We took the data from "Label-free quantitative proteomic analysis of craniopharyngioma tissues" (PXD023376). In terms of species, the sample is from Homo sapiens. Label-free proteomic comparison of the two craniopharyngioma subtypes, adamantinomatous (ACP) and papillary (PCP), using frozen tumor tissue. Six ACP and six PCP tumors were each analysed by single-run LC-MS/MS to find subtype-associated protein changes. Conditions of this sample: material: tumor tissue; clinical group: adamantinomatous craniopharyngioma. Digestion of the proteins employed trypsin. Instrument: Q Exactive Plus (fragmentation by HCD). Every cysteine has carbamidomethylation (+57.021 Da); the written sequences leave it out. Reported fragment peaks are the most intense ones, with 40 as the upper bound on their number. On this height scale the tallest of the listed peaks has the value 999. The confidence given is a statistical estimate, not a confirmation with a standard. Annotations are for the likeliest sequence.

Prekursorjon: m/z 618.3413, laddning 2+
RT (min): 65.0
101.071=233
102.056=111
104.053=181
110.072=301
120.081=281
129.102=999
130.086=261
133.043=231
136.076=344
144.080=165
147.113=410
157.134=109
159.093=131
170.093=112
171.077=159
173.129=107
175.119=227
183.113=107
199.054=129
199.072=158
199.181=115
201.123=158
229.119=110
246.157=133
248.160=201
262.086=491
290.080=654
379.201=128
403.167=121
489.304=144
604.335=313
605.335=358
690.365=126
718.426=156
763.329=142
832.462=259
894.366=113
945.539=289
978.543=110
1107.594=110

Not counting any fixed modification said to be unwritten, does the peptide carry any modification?
No, none.

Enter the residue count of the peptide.
10 residues long.

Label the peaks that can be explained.
m/z 147.113: y1
m/z 248.160: y2
m/z 379.201: y3
m/z 978.543: y8
m/z 129.102: y1-H2O
m/z 130.086: y1-NH3
m/z 102.056: immonium E
m/z 104.053: immonium M

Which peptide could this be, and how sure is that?
KEMELLIMTK (0.99)

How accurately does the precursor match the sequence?
+1.2 ppm, based on a calculated m/z of 618.3405.

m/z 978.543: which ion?
Peak m/z 978.543 -> y8: the last 8 residues (MELLIMTK), charge 1+.

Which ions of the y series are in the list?
y1, y2, y3 and y8.

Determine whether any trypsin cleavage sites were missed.
Missed cleavages: 1; C-terminal to K1.